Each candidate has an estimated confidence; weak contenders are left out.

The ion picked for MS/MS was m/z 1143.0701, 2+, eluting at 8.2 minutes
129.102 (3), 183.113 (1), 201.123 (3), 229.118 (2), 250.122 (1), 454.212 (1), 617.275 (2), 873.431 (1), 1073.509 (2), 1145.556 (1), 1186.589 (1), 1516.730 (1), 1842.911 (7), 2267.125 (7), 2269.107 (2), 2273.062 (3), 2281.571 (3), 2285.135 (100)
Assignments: 250.122 (y2), 454.212 (y4), 617.275 (y5), 873.431 (y7), 1073.509 (y9), 1186.589 (y10), 1516.730 (y13), 1842.911 (y16), 229.118 (b2), 129.102 (y1-H2O), 201.123 (a2), 2285.135 (precursor)
Peptide call: EVVDPTKCNLLAEKQYGFCK (high)
Mods: none
Chemical formula: C101H161N25O31S2
Calculated monoisotopic mass: 2284.1232 Da
Protein: Alpha-2-HS-glycoprotein (AHSG, P12763)
Neutral mass: 2284.126 Da
Order not shown by the fragments: E1-V2, V3-D4, P5-K7, C8-L10, A12-E13, K14-Q15, G17-F18, C19-K20

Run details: Culture supernatant lysed in LDS buffer with beta-mercaptoethanol, heated, sonicated, bead-disrupted; proteins bound to Sera-Mag beads (SP3), ethanol-washed, on-bead trypsin digestion 15 min at 50°C; LC-MS/MS on Q Exactive. Peptides were generated by digestion with trypsin. Analysis was carried out on Q Exactive.